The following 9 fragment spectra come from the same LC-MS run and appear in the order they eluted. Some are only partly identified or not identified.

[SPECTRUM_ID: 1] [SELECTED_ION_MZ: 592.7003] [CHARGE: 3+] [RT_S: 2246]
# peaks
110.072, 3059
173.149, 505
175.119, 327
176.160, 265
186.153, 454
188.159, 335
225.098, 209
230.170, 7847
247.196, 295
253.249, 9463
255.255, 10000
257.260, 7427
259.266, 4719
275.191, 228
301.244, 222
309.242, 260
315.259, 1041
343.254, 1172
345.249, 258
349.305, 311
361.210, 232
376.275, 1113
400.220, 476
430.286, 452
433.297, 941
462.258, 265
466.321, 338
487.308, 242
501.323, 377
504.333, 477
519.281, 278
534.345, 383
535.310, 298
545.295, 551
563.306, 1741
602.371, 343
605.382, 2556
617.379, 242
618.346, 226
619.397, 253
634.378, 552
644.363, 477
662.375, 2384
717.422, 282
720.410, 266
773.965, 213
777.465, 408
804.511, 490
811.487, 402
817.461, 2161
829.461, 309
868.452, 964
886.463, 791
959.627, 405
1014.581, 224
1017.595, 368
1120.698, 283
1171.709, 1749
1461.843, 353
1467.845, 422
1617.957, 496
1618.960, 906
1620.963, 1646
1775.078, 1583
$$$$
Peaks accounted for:
mz,ion
230.170,tag ion
315.259,a1
343.254,b1
376.275,y1
430.286,b2
433.297,y2
501.323,b3
534.345,y3
602.371,b4
605.382,y4
717.422,y10++
720.410,y5
817.461,y6
959.627,b5
1171.709,b7
Top hit: [TMT6plex]-ISATK[TMT6plex]PDATGK[TMT6plex]
Confidence: 99%

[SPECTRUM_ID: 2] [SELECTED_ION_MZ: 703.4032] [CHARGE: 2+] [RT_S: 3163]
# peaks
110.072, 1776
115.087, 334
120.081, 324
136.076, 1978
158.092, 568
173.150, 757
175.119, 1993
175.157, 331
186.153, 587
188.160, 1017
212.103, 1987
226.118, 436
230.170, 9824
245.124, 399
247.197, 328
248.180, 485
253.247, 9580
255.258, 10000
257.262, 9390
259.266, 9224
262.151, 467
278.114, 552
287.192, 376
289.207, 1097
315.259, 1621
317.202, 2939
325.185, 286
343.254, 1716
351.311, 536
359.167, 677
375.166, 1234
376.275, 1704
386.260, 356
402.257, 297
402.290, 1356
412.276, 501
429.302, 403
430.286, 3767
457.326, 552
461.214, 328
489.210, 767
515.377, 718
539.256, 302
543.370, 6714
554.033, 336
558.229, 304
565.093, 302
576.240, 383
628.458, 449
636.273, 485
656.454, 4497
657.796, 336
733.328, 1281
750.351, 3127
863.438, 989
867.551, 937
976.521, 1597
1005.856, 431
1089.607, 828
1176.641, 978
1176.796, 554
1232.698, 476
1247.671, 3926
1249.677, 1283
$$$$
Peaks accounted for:
mz,ion
136.076,imm Y
158.092,y1-NH3
175.119,y1
230.170,tag ion
245.124,y2-NH3
262.151,y2
289.207,a1
317.202,b1
325.185,internal LPN
359.167,y3-NH3
375.166,internal PNY
402.290,a2
412.276,b2-H2O
430.286,b2
489.210,internal PNYN
515.377,a3
539.256,y4
543.370,b3
576.240,internal PNYNS
628.458,a4
636.273,y5-NH3
656.454,b4
733.328,y6-NH3
750.351,y6
863.438,y7
867.551,b6
976.521,y8
1089.607,y9
Top hit: [TMT6plex]-SLLLPNYNSR
Confidence: 99%

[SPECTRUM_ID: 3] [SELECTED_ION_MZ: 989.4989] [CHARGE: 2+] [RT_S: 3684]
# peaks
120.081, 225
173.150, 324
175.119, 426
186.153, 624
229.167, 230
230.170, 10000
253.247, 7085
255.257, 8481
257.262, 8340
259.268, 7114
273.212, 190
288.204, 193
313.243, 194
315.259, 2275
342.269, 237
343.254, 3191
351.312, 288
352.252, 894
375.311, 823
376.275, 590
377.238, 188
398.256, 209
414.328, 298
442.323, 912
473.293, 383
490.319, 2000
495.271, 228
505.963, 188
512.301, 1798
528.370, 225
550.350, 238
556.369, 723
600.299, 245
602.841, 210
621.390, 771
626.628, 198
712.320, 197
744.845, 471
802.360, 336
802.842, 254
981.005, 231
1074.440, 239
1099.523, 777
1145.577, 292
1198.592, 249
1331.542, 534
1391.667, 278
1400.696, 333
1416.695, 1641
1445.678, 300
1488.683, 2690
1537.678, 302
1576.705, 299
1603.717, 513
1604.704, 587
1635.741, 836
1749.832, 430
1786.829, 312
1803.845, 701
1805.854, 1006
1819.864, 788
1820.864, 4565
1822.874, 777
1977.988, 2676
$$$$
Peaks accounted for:
mz,ion
120.081,imm F
230.170,tag ion
315.259,a1
343.254,b1
376.275,y1
414.328,a2
442.323,b2
473.293,y2-NH3
490.319,y2
528.370,a3
556.369,b3
1145.577,y8
1488.683,b11
1635.741,y12
1977.988,precursor
Top hit: [TMT6plex]-IVNC[Methylthio]QGNTVFDNK[TMT6plex] + a sodium ion in place of a proton (+21.982 Da) (site open)
Confidence: 40%

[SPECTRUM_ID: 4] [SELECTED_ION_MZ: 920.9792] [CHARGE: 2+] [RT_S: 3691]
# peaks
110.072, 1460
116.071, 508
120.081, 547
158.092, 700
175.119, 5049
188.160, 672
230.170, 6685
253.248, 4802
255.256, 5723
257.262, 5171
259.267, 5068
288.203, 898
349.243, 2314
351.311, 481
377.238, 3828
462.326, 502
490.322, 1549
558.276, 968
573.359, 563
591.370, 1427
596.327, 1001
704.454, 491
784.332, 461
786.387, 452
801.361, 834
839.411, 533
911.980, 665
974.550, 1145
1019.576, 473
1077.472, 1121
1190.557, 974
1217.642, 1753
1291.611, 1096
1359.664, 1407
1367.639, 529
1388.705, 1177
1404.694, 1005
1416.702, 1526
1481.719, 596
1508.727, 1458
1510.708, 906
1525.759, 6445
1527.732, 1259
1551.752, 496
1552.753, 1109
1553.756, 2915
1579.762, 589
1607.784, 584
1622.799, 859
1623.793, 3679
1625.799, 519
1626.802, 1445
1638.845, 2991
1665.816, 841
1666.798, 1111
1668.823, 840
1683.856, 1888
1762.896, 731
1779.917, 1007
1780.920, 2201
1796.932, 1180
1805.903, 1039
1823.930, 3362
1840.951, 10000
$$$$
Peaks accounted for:
mz,ion
110.072,imm H
120.081,imm F
158.092,y1-NH3
175.119,y1
230.170,tag ion
288.203,y2
349.243,a1
377.238,b1
462.326,a2
490.322,b2
573.359,b3-H2O
591.370,b3
596.327,y5
704.454,b4
839.411,y7
911.980,precursor-H2O++
1359.664,b9
1388.705,a10
1416.702,b10
1525.759,a11
1553.756,b11
1840.951,precursor
Top hit: [TMT6plex]-FLTLFENENGHIR and a sodium ion in place of a proton (+21.982 Da), position not fixed by the fragments
Confidence: 90%

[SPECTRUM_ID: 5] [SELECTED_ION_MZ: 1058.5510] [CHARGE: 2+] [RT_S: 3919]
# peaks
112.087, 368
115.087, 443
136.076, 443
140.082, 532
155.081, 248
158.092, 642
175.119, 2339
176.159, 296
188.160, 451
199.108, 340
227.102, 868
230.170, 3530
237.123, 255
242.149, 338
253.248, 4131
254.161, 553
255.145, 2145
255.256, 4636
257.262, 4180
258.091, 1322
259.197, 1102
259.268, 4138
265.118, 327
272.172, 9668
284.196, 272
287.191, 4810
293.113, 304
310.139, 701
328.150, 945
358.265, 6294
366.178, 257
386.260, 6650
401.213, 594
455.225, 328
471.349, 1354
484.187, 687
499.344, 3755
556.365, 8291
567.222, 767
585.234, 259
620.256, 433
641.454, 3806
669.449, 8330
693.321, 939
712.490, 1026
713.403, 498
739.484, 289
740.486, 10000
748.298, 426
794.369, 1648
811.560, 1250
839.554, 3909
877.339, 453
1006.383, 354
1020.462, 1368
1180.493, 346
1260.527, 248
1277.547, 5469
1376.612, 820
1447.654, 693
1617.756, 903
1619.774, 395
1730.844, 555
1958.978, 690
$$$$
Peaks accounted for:
mz,ion
112.087,imm R-NH3
136.076,imm Y
155.081,internal PG
158.092,y1-NH3
175.119,y1
199.108,internal PE-CO
227.102,internal PE
230.170,tag ion
237.123,internal TY-CO
242.149,internal GLA
254.161,y2-H2O
255.145,y2-NH3
258.091,internal PGC
259.197,a1
265.118,internal TY
272.172,y2
284.196,internal LGL
287.191,b1
293.113,internal YE
310.139,internal PET-H2O
328.150,internal PET
358.265,a2
386.260,b2
401.213,y3
471.349,a3
484.187,internal PGCPE
499.344,b3
556.365,b4
585.234,internal PGCPET
620.256,internal PETYE
641.454,a5
669.449,b5
693.321,y5
712.490,a6
740.486,b6
794.369,y6
811.560,a7
839.554,b7
1020.462,y8
1180.493,y10
1260.527,y11-NH3
1277.547,y11
1376.612,y12
1447.654,y13
1617.756,y15
1730.844,y16
Top hit: [+229.1629]-GVLGLAVPGCPETYEEPR
Confidence: 90%

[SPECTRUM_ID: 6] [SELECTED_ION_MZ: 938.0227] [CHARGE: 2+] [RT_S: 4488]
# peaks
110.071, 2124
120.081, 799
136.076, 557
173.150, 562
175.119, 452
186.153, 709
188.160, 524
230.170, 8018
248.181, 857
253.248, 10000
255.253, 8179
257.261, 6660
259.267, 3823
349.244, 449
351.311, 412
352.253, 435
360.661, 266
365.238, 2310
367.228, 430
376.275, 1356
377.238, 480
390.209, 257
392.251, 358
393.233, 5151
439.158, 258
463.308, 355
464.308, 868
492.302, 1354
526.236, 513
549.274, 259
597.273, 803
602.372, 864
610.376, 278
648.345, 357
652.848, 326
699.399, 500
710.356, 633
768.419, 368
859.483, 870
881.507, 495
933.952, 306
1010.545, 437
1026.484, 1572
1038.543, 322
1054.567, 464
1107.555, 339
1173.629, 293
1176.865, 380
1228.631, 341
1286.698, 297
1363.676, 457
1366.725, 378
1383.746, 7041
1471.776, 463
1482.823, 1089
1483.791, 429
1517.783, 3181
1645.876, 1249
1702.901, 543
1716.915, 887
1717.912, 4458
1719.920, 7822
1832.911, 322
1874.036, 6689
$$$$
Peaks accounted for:
mz,ion
120.081,imm F
136.076,imm Y
230.170,tag ion
365.238,a1
376.275,y1
393.233,b1
463.308,y2
464.308,a2
492.302,b2
610.376,y3
1010.545,a7
1038.543,b7
1286.698,y9
1366.725,y10-NH3
1383.746,y10
1482.823,y11
Top hit: [TMT6plex]-YVPANLENIFSK[TMT6plex], carrying a sodium ion in place of a proton (+21.982 Da) at an undetermined site
Confidence: 90%
Protein: Peroxygenase (KIW84_063752, A0A9D4W9R0)

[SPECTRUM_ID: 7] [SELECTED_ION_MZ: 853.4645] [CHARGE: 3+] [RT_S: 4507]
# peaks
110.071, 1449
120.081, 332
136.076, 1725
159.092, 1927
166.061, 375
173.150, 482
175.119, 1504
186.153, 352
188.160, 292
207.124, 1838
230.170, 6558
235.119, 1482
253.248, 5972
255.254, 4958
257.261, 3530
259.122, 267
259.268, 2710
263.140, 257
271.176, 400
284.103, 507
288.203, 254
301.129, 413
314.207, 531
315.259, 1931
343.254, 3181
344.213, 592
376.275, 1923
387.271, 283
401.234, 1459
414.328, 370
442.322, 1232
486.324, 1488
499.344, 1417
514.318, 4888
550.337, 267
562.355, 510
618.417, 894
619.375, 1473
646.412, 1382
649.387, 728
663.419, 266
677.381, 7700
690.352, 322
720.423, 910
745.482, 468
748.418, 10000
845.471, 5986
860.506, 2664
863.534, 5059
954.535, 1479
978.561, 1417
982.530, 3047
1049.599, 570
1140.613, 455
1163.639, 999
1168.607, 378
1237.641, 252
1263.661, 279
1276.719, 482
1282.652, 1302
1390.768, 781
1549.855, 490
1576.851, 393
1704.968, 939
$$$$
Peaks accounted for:
mz,ion
110.071,imm H
136.076,imm Y
159.092,imm W
175.119,y1
207.124,internal PH-CO
230.170,tag ion
235.119,internal PH
263.140,internal YV
271.176,y2-NH3
288.203,y2
301.129,internal WN
314.207,internal SLL
344.213,b1
387.271,y3
401.234,b2
486.324,a3
514.318,b3
550.337,y4
649.387,a4
663.419,y5
677.381,b4
720.423,a5
748.418,b5
845.471,b6
863.534,y7
954.535,a7
978.561,y8
982.530,b7
1049.599,y9
1140.613,a8
1163.639,y10
1168.607,b8
1276.719,y11
1282.652,b9
1390.768,y12
1576.851,y13
Top hit: [TMT6plex]-NGIYAPHWNINAN[Deamidated]SLLYVIR
Confidence: 99%

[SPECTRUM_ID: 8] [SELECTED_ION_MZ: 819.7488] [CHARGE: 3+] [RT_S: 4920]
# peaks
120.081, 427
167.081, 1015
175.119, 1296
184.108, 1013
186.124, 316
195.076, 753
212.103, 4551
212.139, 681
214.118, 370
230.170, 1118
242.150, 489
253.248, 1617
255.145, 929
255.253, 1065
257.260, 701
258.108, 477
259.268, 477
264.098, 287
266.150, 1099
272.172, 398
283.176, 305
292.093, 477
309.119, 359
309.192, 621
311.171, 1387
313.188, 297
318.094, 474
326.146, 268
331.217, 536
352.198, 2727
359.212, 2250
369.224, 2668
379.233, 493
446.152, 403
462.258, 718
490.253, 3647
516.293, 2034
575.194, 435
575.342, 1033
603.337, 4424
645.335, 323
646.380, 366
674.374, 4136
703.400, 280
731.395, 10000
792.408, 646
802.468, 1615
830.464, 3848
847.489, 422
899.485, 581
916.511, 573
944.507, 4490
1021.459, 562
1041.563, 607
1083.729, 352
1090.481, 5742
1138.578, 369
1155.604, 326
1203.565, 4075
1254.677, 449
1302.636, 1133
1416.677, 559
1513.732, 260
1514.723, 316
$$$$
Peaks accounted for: nothing assigned
Top hit: unassigned

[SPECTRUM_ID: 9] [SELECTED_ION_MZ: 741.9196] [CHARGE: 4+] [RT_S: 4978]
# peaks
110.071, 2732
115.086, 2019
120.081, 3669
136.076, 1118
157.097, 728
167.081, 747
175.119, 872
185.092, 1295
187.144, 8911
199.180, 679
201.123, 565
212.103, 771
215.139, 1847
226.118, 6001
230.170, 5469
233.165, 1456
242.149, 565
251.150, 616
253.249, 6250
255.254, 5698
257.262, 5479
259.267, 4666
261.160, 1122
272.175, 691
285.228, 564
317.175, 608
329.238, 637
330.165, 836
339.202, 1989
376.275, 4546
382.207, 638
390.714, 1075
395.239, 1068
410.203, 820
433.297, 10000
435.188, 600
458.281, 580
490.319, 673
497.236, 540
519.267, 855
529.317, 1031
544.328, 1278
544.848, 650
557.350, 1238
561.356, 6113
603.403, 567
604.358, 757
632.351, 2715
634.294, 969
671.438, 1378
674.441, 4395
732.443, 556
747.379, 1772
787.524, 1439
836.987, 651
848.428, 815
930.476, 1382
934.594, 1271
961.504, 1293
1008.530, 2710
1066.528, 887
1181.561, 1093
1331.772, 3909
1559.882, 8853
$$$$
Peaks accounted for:
mz,ion
110.071,imm H
120.081,imm F
136.076,imm Y
187.144,a2
215.139,b2
230.170,tag ion
330.165,b3
339.202,internal PQL
376.275,y1
382.207,internal PNGL
410.203,internal PSPQ
433.297,y2
435.188,internal PSYS
519.267,internal PNGLH
544.328,y3-NH3
561.356,y3
632.351,internal PNGLHL
674.441,y4
787.524,y5
848.428,b8
934.594,y6
961.504,b9
Top hit: TIDPNGLHLPSYSPSPQLIFIIQGK[TMT6plex]
Confidence: 90%

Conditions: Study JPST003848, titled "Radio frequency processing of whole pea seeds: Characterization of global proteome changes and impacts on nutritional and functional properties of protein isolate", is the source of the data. The origin of the sample is Lathyrus oleraceus subsp. oleraceus. Yellow pea seeds were treated with radio frequency processing and the protein isolate was analysed by TMT-labelled global proteomics. Runs are fractions of two TMT plexes; the mixed conditions are labelled within each run. Experimental condition: material: seed protein isolate. Digestion protease: trypsin. Data were collected on Q Exactive.